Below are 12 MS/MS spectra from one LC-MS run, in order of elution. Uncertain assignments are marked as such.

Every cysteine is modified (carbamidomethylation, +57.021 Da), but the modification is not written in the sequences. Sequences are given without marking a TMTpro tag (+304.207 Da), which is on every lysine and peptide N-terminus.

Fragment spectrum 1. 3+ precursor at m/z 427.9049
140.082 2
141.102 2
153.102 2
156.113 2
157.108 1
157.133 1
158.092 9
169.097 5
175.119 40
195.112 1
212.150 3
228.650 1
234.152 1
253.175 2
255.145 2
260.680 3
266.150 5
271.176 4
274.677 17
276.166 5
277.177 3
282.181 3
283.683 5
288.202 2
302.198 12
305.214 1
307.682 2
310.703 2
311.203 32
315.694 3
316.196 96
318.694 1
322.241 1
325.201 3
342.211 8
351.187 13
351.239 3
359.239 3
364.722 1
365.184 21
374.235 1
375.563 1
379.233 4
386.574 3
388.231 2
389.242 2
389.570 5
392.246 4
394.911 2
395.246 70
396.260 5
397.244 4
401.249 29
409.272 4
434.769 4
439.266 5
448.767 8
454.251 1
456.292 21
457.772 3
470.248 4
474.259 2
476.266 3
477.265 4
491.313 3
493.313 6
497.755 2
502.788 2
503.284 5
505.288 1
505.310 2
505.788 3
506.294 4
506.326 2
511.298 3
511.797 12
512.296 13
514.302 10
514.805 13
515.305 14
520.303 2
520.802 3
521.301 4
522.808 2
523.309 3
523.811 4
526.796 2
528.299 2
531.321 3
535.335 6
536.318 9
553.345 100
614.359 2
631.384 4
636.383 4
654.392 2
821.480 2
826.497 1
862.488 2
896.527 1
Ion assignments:
175.12: y1
288.20: y2
359.24: y3
456.29: y4
228.65: y4++
553.35: y5
277.18: y5++
392.25: b1
274.68: b2++
365.18: b3++
497.76: b6++
157.11: y1-H2O
158.09: y1-NH3
271.18: y2-NH3
342.21: y3-NH3
439.27: y4-NH3
536.32: y5-NH3
636.38: y6-H3PO4
318.69: y6-H3PO4++
531.32: b2-NH3
631.38: b3-H3PO4
316.20: b3-H3PO4++
364.72: b4-H3PO4++
896.53: b6-H3PO4
448.77: b6-H3PO4++
505.31: b7-H3PO4++
395.25: parent-H3PO4+++
141.10: internal-PA-CO
169.10: internal-PA
195.11: internal-PP
266.15: internal-PPA
282.18: internal-PAI
379.23: internal-PPAI
305.21: tag ion
Possible peptides: {"SRT(ph)PPAIR": "very strong"}
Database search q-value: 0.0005 | Neutral mass: 1280.693 Da | Residues the ladder does not order: none

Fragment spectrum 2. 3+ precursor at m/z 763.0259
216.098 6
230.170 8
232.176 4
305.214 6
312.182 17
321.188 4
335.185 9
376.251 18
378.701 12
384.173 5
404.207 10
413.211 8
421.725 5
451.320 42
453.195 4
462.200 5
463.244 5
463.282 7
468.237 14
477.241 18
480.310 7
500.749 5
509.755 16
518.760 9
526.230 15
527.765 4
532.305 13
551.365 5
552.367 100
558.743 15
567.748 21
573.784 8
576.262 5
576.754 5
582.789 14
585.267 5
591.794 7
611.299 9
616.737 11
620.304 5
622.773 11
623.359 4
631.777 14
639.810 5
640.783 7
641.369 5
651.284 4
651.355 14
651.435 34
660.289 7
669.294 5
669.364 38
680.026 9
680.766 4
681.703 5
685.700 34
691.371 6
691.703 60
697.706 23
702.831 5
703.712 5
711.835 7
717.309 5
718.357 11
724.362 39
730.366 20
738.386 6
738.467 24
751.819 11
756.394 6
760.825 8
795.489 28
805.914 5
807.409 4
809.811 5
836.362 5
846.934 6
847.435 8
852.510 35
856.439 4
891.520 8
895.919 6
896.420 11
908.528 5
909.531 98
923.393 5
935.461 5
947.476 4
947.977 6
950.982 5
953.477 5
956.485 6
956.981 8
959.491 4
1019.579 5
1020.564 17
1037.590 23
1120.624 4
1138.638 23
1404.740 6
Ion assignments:
451.32: y1
552.37: y2
651.44: y3
738.47: y4
795.49: y5
852.51: y6
909.53: y7
1037.59: y8
1138.64: y9
376.25: b1
463.28: b2
384.17: b4++
891.52: y7-H2O
1019.58: y8-H2O
1020.56: y8-NH3
1120.62: y9-H2O
532.31: b3-H3PO4
669.36: b4-H3PO4
335.19: b4-H3PO4++
756.39: b5-H3PO4
836.36: b5-H2O
378.70: b5-H3PO4++
923.39: b6-H3PO4
462.20: b6-H3PO4++
526.23: b7-H3PO4++
576.75: b8-H3PO4++
616.74: b8-H2O++
640.78: b9-H3PO4++
680.77: b9-H2O++
669.29: b10-H3PO4++
809.81: b13-H2O++
730.37: parent-H3PO4+++
305.21: tag ion
Possible peptides: {"ASS(ph)HSS(ph)QTQGGGSVTK": "strong"}
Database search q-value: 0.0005 | Neutral mass: 2286.056 Da | Residues the ladder does not order: S3-H4, S5-Q7

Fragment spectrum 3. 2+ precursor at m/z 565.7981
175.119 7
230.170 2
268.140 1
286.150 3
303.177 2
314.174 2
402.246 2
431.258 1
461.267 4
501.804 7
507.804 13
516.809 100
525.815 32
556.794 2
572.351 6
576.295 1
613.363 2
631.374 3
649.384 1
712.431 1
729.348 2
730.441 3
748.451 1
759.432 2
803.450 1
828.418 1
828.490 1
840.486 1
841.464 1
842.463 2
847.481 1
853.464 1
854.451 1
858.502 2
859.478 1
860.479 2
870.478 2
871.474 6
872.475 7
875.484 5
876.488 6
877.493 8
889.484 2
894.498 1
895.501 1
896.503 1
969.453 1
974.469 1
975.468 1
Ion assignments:
175.12: y1
303.18: y2
402.25: y3
572.35: y5
729.35: b4
828.42: b5
286.15: y2-NH3
461.27: b2-H3PO4
631.37: b4-H3PO4
730.44: b5-H3PO4
858.50: b6-H3PO4
516.81: parent-H3PO4++
556.79: parent-H2O++
Possible peptides: {"SS(ph)GLVQR": "weak", "S(ph)SGLVQR": "weak"}
The site of the modification is ambiguous.
Neutral mass: 1129.582 Da

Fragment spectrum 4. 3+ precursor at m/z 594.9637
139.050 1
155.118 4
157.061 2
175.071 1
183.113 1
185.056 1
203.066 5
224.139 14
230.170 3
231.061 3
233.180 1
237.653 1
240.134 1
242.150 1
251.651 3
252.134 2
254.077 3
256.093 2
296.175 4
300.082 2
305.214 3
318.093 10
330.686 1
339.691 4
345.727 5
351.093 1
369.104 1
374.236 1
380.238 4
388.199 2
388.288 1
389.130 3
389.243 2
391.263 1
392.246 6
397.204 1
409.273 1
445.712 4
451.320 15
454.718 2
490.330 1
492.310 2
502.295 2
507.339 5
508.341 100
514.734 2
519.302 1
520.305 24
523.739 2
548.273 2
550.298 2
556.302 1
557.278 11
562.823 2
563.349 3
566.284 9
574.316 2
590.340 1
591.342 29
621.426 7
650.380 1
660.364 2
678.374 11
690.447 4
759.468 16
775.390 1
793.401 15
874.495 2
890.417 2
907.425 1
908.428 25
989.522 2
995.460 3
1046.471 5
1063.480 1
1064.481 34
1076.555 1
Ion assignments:
451.32: y1
508.34: y2
621.43: y3
392.25: b1
520.31: b2
591.34: b3
678.37: b4
793.40: b5
908.43: b6
995.46: b7
490.33: y2-H2O
690.45: y4-H3PO4
345.73: y4-H3PO4++
389.24: y5-H3PO4++
502.30: b2-H2O
574.32: b3-NH3
660.36: b4-H2O
775.39: b5-H2O
890.42: b6-H2O
1064.48: b8-H3PO4
492.31: a2
563.35: a3
650.38: a4
175.07: internal-SD-CO
185.06: internal-SD-H2O
203.07: internal-SD
231.06: internal-DD
300.08: internal-SDD-H2O
318.09: internal-SDD
389.13: internal-ASDD
305.21: tag ion
Possible peptides: {"SQASDDSS(ph)LGK": "very strong"}
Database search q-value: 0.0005 | Neutral mass: 1781.869 Da | Residues the ladder does not order: none

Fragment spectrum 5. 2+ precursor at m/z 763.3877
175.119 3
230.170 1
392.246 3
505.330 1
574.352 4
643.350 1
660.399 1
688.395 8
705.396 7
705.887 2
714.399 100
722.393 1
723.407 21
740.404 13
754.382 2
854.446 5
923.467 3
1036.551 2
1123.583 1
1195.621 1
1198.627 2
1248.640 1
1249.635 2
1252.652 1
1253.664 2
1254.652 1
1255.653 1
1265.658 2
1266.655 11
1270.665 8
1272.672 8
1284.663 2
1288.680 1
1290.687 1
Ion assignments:
175.12: y1
643.35: y6
740.40: y7
854.45: y8
392.25: b1
505.33: b2
722.39: y7-H2O
923.47: y9-H3PO4
1036.55: y10-H3PO4
574.35: b3-H3PO4
688.40: b4-H3PO4
714.40: parent-H3PO4++
754.38: parent-H2O++
Possible peptides: {"SIS(ph)NPPGSNLR": "very strong"}
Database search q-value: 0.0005 | Neutral mass: 1524.761 Da | Residues the ladder does not order: P6-L10

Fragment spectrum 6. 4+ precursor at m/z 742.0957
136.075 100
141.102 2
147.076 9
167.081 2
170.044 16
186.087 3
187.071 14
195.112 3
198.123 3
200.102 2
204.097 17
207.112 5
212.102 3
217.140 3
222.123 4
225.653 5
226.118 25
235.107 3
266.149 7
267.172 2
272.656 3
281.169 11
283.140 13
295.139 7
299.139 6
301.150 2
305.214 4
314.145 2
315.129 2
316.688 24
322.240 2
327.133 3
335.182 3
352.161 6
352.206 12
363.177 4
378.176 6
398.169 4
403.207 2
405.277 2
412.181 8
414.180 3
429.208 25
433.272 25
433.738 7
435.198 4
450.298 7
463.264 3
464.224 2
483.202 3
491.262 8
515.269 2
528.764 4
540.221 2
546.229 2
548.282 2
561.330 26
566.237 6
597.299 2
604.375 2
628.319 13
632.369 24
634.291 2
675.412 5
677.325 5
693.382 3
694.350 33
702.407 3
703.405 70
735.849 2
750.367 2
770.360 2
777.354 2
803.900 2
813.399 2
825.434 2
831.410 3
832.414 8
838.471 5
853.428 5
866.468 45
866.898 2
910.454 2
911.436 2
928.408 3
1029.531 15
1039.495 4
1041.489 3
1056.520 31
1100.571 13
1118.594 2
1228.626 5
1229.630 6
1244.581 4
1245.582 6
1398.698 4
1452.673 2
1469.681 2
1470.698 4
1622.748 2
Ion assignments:
147.08: y1
204.10: y2
429.21: y4
597.30: y6
694.35: y7
831.41: y8
1056.52: y10
528.76: y10++
1244.58: y12
1469.68: y14
433.27: b1
561.33: b2
632.37: b3
703.41: b4
866.47: b5
1029.53: b6
1100.57: b7
1228.63: b8
186.09: y2-H2O
187.07: y2-NH3
314.15: y3-H2O
315.13: y3-NH3
412.18: y4-NH3
677.33: y7-NH3
1039.50: y10-NH3
1452.67: y14-NH3
1398.70: b10-H3PO4
405.28: a1
604.38: a3
675.41: a4
838.47: a5
195.11: internal-PP
198.12: internal-PQ-CO
200.10: internal-QA
207.11: internal-AY-CO
226.12: internal-PQ
235.11: internal-AY
266.15: internal-PPA
283.14: internal-PQG
299.14: internal-YY-CO
301.15: internal-AQT
327.13: internal-YY
363.18: internal-PQH
398.17: internal-AYY
403.21: internal-HPPA
414.18: internal-PQGM
491.26: internal-PPAPQ
548.28: internal-PPAPQG
628.32: internal-PQHPPA
136.08: imm. Y
305.21: tag ion
1229.63: b8 M+1
1245.58: y12 M+1
Possible peptides: {"QQAAYYAQTS(ph)PQGMPQHPPAPQGQ": "strong", "QQAAYYAQT(ph)SPQGMPQHPPAPQGQ": "very weak"}
The site of the modification is ambiguous.
Neutral mass: 2964.354 Da | Residues the ladder does not order: T9-S10, P11-Q12, G13-M14, P15-Q16, P19-A20, P21-Q22

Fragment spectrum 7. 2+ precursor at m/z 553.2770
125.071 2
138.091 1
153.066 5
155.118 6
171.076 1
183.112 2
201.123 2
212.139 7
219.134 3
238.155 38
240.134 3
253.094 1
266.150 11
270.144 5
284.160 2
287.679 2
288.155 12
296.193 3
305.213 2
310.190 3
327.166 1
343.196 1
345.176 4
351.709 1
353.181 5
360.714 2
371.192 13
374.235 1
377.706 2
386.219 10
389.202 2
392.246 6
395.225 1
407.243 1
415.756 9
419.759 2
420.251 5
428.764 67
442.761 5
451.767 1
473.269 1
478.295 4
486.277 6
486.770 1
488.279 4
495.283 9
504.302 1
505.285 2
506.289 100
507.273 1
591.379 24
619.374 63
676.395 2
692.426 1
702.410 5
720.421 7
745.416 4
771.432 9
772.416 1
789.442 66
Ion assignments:
219.13: y2
392.25: b1
506.29: b2
619.37: b3
720.42: b4
201.12: y2-H2O
288.16: y3-H3PO4
389.20: y4-H3PO4
488.28: b2-H2O
702.41: b4-H2O
789.44: b5-H3PO4
478.30: a2
591.38: a3
692.43: a4
305.21: tag ion
Possible peptides: {"SNITS(ph)LS": "very strong"}
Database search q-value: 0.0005 | Neutral mass: 1104.539 Da | Residues the ladder does not order: L6-S7

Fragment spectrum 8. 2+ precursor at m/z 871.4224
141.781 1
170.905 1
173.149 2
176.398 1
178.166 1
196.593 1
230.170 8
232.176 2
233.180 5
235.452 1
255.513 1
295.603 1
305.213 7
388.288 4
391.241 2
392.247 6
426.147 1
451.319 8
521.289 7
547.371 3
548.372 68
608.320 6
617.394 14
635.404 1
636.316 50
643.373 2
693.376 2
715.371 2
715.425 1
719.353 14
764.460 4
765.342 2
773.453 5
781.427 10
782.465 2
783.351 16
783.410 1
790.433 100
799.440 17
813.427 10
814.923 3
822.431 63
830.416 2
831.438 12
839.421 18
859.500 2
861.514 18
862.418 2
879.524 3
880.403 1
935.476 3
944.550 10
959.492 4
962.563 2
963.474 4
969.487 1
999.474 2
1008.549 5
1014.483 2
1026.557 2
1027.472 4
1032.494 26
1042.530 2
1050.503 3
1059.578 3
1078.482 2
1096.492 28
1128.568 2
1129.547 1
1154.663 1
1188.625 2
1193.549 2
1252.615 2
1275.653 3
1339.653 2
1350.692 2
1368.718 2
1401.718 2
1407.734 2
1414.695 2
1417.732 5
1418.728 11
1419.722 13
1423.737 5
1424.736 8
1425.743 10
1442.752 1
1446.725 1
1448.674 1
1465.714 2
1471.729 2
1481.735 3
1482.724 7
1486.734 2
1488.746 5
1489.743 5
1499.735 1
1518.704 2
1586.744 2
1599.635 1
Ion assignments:
451.32: y1
548.37: y2
715.37: y3
959.49: y5
392.25: b1
521.29: b2
636.32: b3
783.35: b4
880.40: b5
1027.47: b6
617.39: y3-H3PO4
764.46: y4-H3PO4
861.51: y5-H3PO4
1008.55: y6-H3PO4
1042.53: y6-CH4SO
1252.62: y8-H3PO4
719.35: b4-CH4SO
765.34: b4-H2O
963.47: b6-CH4SO
1096.49: b7-H3PO4
1193.55: b8-H3PO4
608.32: a3
999.47: a6
822.43: parent-H3PO4++
839.42: parent-CH4SO++
862.42: parent-H2O++
305.21: tag ion
Possible peptides: {"SEDM(ox)PFS(ph)PK": "very strong"}
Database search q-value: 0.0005 | Neutral mass: 1740.830 Da | Residues the ladder does not order: none

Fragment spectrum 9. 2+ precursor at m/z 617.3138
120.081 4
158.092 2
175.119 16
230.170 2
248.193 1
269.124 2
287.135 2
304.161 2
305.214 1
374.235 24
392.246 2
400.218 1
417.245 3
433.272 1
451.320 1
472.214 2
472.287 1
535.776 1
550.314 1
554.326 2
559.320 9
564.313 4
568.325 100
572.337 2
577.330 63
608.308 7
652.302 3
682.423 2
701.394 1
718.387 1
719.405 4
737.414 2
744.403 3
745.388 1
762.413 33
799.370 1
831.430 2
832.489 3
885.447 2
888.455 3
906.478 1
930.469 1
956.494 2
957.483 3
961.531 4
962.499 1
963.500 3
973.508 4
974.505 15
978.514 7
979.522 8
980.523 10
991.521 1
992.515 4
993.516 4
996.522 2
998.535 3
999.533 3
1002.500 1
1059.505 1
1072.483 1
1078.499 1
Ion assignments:
175.12: y1
304.16: y2
417.25: y3
564.31: y4
762.41: y6
472.21: b1
930.47: b5
1059.51: b6
158.09: y1-NH3
287.14: y2-NH3
400.22: y3-NH3
744.40: y6-H2O
745.39: y6-NH3
572.34: b3-H3PO4
652.30: b3-H2O
719.41: b4-H3PO4
799.37: b4-H2O
832.49: b5-H3PO4
961.53: b6-H3PO4
568.33: parent-H3PO4++
608.31: parent-H2O++
120.08: imm. F
305.21: tag ion
Possible peptides: {"S(ph)PTFLER": "very strong"}
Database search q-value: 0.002 | Neutral mass: 1232.613 Da | Residues the ladder does not order: P2-T3

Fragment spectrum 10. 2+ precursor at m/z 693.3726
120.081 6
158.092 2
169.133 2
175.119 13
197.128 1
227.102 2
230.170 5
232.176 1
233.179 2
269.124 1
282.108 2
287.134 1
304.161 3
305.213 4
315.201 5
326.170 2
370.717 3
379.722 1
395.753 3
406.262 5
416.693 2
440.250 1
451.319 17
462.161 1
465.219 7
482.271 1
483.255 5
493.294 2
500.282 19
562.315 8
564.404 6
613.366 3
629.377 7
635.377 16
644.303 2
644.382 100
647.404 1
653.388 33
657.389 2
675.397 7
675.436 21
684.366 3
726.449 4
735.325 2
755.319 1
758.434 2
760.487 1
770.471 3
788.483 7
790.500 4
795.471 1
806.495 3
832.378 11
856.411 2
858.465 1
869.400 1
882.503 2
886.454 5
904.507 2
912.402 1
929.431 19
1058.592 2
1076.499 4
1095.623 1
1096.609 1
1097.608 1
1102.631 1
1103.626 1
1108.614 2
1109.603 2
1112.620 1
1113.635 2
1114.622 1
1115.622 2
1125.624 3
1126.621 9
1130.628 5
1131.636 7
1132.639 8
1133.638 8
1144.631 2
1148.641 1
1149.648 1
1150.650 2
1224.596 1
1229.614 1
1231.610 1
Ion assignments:
175.12: y1
304.16: y2
500.28: y4
613.37: y5
726.45: y6
406.26: b1
493.29: b2
886.45: b5
158.09: y1-NH3
287.13: y2-NH3
482.27: y4-H2O
483.26: y4-NH3
795.47: y7-H3PO4
882.50: y8-H3PO4
562.32: b3-H3PO4
675.40: b4-H3PO4
788.48: b5-H3PO4
1113.64: b8-H3PO4
858.47: a5
644.38: parent-H3PO4++
684.37: parent-H2O++
169.13: internal-PV-CO
197.13: internal-PV
326.17: internal-PVE
305.21: tag ion
Possible peptides: {"TSS(ph)IIPVER": "very strong"}
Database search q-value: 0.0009 | Neutral mass: 1384.731 Da | Residues the ladder does not order: P6-V7

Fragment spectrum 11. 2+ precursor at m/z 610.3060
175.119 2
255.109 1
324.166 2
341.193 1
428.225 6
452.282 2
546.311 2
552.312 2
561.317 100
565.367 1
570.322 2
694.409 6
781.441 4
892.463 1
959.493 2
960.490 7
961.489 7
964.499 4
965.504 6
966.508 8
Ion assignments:
175.12: y1
452.28: b1
565.37: b2
694.41: b3
781.44: b4
341.19: y3-H3PO4
428.23: y4-H3PO4
561.32: parent-H3PO4++
Possible peptides: {"FLESPS(ph)R": "strong"}
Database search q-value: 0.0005 | Neutral mass: 1218.597 Da | Residues the ladder does not order: P5-S6

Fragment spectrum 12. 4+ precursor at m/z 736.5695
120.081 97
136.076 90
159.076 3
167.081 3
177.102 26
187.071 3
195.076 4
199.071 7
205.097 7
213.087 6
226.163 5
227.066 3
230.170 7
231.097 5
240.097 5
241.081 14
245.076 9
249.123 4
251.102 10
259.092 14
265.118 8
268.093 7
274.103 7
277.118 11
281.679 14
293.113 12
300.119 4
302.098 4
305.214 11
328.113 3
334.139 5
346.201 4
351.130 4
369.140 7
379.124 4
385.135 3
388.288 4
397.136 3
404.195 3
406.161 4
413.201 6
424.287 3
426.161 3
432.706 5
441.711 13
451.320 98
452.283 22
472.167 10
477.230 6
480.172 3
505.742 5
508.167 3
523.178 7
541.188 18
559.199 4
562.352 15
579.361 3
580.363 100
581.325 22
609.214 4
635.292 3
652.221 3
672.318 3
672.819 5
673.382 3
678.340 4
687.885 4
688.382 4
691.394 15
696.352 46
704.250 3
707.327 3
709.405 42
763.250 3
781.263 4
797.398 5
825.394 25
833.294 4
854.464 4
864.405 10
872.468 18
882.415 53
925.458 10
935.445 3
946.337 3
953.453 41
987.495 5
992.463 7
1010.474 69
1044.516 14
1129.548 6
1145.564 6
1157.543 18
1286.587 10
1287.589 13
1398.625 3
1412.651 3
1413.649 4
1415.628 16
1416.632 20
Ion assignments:
451.32: y1
226.16: y1++
580.36: y2
709.41: y3
872.47: y4
987.50: y5
1044.52: y6
1145.56: y7
452.28: b1
581.33: b2
696.35: b3
825.39: b4
882.42: b5
953.45: b6
1010.47: b7
1157.54: b8
1286.59: b9
1415.63: b10
562.35: y2-H2O
281.68: y2-H2O++
691.39: y3-H2O
346.20: y3-H2O++
854.46: y4-H2O
672.32: y9-H3PO4++
678.34: b3-H2O
864.41: b5-H2O
935.45: b6-H2O
992.46: b7-H2O
424.29: a1
797.40: a4
925.46: a6
1129.55: a8
159.08: internal-TG
177.10: internal-GF-CO
187.07: internal-EG
205.10: internal-GF
213.09: internal-ET-H2O
227.07: internal-ED-H2O
231.10: internal-ET
241.08: internal-EE-H2O
245.08: internal-ED
249.12: internal-FE-CO
259.09: internal-EE
265.12: internal-YE-CO
274.10: internal-TGD
277.12: internal-FE
293.11: internal-YE
302.10: internal-DEG
334.14: internal-GFE
406.16: internal-FEE
120.08: imm. F
136.08: imm. Y
305.21: tag ion
672.82: y9-H3PO4++ M+1
1287.59: b9 M+1
1416.63: b10 M+1
Possible peptides: {"FEDEGAGFEESS(ph)ETGDYEEK": "moderate", "FEDEGAGFEES(ph)SETGDYEEK": "very weak"}
The site of the modification is ambiguous.
Neutral mass: 2942.249 Da

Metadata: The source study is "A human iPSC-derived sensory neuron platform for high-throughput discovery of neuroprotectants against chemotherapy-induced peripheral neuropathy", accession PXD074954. Sample source (organism): Homo sapiens. Sample details: run type: fraction series; extract: Fe-NTA phosphopeptide enrichment; fraction: 23. Proteins were subjected to digestion with trypsin. Data were collected with HCD fragmentation on Orbitrap Ascend.